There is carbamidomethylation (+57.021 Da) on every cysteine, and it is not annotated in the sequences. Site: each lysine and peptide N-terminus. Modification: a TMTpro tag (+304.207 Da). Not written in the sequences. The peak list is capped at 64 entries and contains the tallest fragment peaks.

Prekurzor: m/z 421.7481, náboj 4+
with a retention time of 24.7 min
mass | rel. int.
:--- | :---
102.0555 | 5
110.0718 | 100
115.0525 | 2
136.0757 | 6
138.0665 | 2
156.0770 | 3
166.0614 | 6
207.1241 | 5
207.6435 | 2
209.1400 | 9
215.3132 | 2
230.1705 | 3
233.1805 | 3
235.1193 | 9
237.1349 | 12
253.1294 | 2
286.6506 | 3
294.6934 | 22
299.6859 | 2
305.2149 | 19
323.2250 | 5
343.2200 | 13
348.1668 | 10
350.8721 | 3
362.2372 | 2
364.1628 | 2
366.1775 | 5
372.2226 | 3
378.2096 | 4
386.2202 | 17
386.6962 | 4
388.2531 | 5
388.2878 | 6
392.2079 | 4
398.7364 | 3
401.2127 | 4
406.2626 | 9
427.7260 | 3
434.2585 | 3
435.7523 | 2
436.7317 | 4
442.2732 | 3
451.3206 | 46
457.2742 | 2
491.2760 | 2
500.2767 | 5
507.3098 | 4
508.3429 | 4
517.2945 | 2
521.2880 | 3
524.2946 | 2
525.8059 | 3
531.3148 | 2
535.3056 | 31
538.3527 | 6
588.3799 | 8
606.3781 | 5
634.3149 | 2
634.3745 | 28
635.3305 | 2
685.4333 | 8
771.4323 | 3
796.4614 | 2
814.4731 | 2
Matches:
#1 TEVHVEPHK: 99%
Mods: only the fixed ones
Precursor error: +1.9 ppm
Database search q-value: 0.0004
From protein: Ubiquitin-associated and SH3 domain-containing protein B (UBASH3B, Q8TF42)
Taxon: Homo sapiens
Observed mass: 1682.963 Da
Residues whose order the peaks leave open: none
Fragment ions: 451.3206 is y1; 588.3799 is y2; 294.6934 is y2++; 685.4333 is y3; 343.2200 is y3++; 814.4731 is y4; 457.2742 is y5++; 525.8059 is y6++; 350.8721 is y6+++; 406.2626 is b1; 535.3056 is b2; 634.3745 is b3; 771.4323 is b4; 386.2202 is b4++; 435.7523 is b5++; 500.2767 is b6++; 796.4614 is y4-H2O; 398.7364 is y4-H2O++; 517.2945 is b2-H2O; 507.3098 is a2; 606.3781 is a3; 207.1241 is internal PH-CO; 209.1400 is internal VH-CO; 235.1193 is internal PH; 237.1349 is internal VH; 348.1668 is internal EVH-H2O; 364.1628 is internal EPH; 366.1775 is internal EVH; 102.0555 is Imm-E; 110.0718 is Imm-H; 305.2149 is whole tag

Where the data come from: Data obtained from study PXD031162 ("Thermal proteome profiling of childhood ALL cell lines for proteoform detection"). The sample was taken from Homo sapiens. The protein sample was treated with trypsin for digestion. The spectra come from Q Exactive HF, and fragmentation was by HCD.